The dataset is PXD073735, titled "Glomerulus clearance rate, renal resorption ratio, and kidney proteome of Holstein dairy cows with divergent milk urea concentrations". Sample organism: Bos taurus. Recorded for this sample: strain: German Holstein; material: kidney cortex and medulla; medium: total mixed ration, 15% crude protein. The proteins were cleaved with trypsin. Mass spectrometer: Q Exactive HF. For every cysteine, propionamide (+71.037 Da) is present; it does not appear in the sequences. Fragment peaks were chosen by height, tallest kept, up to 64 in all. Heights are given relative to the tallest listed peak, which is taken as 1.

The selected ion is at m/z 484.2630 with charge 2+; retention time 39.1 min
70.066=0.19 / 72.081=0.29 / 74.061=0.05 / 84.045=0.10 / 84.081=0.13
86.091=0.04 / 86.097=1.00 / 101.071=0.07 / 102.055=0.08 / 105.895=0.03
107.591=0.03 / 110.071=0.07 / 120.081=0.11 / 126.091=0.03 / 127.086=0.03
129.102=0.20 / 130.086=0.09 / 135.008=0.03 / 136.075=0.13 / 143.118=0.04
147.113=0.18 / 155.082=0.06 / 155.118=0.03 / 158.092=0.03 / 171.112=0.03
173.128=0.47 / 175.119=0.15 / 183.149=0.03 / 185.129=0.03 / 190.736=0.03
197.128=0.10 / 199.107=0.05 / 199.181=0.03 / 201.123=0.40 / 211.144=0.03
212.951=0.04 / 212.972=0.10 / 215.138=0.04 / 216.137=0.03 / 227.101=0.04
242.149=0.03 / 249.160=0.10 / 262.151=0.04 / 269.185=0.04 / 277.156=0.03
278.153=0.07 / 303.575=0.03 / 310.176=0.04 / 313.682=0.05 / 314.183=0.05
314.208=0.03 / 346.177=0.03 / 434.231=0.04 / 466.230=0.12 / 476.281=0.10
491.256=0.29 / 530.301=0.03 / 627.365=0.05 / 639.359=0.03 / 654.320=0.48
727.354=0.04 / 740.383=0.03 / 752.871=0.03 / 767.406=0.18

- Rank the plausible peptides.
  SLIYGATSR
How sure: very high

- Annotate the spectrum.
  Imm-T 74.06 | Imm-L/I 86.10 | Imm-Y 136.08 | y1-NH3 158.09 | a2 173.13 | y1 175.12 | b2 201.12 | int(IY-CO) 249.16 | y2 262.15 | int(IY) 277.16 | b3 314.21 | y4 434.23 | y5 491.26 | y6 654.32 | y7 767.41

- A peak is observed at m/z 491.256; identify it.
  The annotation at m/z 491.256 is y5, which stands for the last 5 residues (GATSR), charge 1+.